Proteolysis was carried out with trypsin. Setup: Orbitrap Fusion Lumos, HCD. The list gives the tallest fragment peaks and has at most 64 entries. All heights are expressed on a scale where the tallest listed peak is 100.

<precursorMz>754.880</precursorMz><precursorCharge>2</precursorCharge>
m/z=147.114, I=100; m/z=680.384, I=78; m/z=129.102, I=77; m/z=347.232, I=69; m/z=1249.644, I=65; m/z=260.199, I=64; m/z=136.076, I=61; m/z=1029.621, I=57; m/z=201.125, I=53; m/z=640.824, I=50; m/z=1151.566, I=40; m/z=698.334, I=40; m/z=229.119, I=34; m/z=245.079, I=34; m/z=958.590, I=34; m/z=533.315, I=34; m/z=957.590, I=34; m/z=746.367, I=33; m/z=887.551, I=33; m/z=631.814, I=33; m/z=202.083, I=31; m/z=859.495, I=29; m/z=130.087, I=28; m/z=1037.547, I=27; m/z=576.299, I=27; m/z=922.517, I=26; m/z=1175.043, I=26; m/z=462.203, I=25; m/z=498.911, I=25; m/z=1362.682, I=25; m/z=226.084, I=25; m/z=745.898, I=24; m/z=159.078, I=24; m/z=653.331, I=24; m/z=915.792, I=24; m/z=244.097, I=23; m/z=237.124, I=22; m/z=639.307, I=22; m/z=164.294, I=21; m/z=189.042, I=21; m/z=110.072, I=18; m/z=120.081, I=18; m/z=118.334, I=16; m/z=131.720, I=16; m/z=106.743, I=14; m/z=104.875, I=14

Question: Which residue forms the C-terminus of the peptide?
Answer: Lysine (K).

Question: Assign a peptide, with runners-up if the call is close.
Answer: LDENDNKFWSLK
ID confidence: 0.99
Other candidates: -

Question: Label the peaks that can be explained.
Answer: y1 at 147.114, y5 at 680.384, y1-18 at 129.102, y3 at 347.232, y2 at 260.199, a2 at 201.125, y10(2+) at 640.824, y9 at 1151.566, y11(2+) at 698.334, b2 at 229.119, internal-DE at 245.079, y4 at 533.315, precursor-17(2+) at 746.367, y10-18(2+) at 631.814, y1-17 at 130.087, y8 at 1037.547, y9(2+) at 576.299, y7 at 922.517, internal-EN-18 at 226.084, internal-EN at 244.097, F immonium at 120.081

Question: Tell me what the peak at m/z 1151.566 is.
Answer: m/z 1151.566 is due to y9, that is, the last 9 residues (NDNKFWSLK), charge 1+.

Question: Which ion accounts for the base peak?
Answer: m/z 147.114 corresponds to y1, i.e. the last residue (K), charge 1+.